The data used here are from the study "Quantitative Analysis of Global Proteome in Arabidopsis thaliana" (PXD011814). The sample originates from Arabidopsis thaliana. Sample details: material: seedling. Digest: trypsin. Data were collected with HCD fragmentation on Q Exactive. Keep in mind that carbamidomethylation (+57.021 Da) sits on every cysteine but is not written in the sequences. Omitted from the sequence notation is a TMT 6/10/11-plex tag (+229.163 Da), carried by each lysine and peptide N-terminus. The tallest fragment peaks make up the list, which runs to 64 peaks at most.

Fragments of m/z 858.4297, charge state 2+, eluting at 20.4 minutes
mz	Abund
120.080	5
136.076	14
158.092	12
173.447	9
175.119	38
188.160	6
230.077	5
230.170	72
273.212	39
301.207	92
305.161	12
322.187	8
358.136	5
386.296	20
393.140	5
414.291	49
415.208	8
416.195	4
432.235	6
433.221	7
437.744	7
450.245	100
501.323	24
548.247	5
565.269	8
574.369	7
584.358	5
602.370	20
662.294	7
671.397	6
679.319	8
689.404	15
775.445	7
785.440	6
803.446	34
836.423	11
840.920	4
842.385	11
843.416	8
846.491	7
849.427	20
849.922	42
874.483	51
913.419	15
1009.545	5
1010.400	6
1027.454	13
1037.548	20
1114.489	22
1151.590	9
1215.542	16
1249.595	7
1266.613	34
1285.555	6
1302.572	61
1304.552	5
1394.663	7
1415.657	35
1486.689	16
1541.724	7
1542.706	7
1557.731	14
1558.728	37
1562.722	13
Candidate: AISTSNAYNDQFR (confidence 99%)
Theoretical neutral mass: 1714.8478 Da
Mass error: -1.7 ppm
Bonds covered: 12 of 12
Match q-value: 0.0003
Peak identities: 120.080: imm. F | 136.076: imm. Y | 158.092: y1-NH3 | 175.119: y1 | 230.077: internal ND | 230.170: cleaved tag | 273.212: a1 | 301.207: b1 | 305.161: y2-NH3 | 322.187: y2 | 358.136: internal NDQ | 386.296: a2 | 393.140: internal YND | 414.291: b2 | 432.235: y3-H2O | 433.221: y3-NH3 | 450.245: y3 | 501.323: b3 | 548.247: y4-NH3 | 565.269: y4 | 584.358: b4-H2O | 602.370: b4 | 662.294: y5-NH3 | 671.397: b5-H2O | 679.319: y5 | 689.404: b5 | 775.445: a6 | 785.440: b6-H2O | 803.446: b6 | 842.385: y6 | 846.491: a7 | 849.427: prec-H2O++ | 849.922: prec-NH3++ | 874.483: b7 | 913.419: y7 | 1009.545: a8 | 1027.454: y8 | 1037.548: b8 | 1114.489: y9 | 1151.590: b9 | 1215.542: y10 | 1249.595: b10-NH3 | 1266.613: b10 | 1285.555: y11-NH3 | 1302.572: y11 | 1394.663: b11 | 1415.657: y12